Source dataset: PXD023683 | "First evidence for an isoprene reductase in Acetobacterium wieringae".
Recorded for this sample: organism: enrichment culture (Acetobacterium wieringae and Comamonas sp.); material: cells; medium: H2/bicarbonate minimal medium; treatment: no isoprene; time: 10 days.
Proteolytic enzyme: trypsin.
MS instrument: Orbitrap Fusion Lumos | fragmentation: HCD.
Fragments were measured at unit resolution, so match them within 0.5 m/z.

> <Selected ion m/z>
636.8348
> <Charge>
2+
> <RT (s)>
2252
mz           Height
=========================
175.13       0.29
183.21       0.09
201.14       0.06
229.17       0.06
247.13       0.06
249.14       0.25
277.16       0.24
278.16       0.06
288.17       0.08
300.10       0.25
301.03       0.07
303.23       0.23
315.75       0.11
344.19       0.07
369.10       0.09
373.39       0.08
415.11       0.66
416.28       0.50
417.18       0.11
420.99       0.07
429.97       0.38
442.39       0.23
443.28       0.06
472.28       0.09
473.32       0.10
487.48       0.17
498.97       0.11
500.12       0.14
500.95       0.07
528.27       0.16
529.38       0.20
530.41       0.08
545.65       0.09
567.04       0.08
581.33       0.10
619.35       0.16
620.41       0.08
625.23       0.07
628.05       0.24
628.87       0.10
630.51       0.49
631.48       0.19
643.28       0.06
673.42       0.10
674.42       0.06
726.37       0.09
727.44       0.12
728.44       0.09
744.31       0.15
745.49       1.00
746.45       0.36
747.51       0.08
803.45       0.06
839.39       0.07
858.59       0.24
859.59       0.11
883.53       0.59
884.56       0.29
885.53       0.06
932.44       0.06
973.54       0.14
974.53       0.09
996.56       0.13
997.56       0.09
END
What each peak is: 745.49 -> y6, 415.11 -> b4, 630.51 -> y5, 429.97 -> y7++, 746.45 -> y6 iso1, 175.13 -> y1, 300.10 -> b3, 858.59 -> y7, 628.05 -> parent-H2O++, 303.23 -> y2, 529.38 -> y4, 631.48 -> y5 iso1, 487.48 -> y8++, 528.27 -> b5, 744.31 -> b7, 973.54 -> y8, 727.44 -> y6-H2O, 315.75 -> y5++, 859.59 -> y7 iso1, 581.33 -> y10++, 974.53 -> y8 iso1, 726.37 -> b7-H2O, 530.41 -> y4 iso1, 373.39 -> y6++, 625.23 -> b6-H2O, 839.39 -> b8-H2O, 643.28 -> b6
Suggested sequence: (pyro)-QGMDLDTILKR (confidence 99%)
Elemental formula: C54H93N15O18S
Error: +0.5 ppm
Matched intensity: 56%
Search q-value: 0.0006